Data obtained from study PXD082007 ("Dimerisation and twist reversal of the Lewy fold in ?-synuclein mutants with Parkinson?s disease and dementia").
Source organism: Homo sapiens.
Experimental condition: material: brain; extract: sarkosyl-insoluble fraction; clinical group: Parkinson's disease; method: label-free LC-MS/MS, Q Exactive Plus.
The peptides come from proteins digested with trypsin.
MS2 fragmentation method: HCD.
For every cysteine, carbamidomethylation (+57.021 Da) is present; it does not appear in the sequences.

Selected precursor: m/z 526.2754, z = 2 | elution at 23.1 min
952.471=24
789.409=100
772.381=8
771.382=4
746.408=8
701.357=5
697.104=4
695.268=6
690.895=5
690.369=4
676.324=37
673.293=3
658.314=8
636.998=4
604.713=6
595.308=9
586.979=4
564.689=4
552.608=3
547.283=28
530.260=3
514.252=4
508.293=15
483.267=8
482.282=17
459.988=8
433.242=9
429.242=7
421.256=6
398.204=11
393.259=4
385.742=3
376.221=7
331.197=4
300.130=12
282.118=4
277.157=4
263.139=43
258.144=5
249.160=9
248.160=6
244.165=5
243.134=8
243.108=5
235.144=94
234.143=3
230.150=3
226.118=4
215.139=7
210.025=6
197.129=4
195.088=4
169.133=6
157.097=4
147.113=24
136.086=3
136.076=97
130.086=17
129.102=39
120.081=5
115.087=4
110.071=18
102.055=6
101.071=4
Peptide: VYLENGQTK
Match confidence: 99%
Modifications: none
Formula: C46H74N12O16
Calculated monoisotopic mass: 1050.5346 Da
Error: +1.6 ppm
Bonds covered: 8 of 8
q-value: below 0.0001
From protein: FERM and PDZ domain-containing protein 4 (FRMPD4, Q14CM0)
Protein positions: 208-216
Precursor neutral mass: 1050.536 Da
Fragment assignments: {"y7": 789.409, "Y immonium": 136.076, "a2": 235.144, "b2": 263.139, "y1-H2O": 129.102, "b6": 676.324, "y5": 547.283, "y8": 952.471, "y1": 147.113, "y1-NH3": 130.086, "internal NGQ": 300.130, "y4": 433.242, "internal YL-CO": 249.160, "b6-H2O": 658.314, "y7-NH3": 772.381, "internal LE": 243.134, "b3": 376.221, "internal LE-CO": 215.139, "y2": 248.160, "E immonium": 102.055, "internal YL": 277.157, "Q immonium": 101.071, "y2-H2O": 230.150, "y5-NH3": 530.260}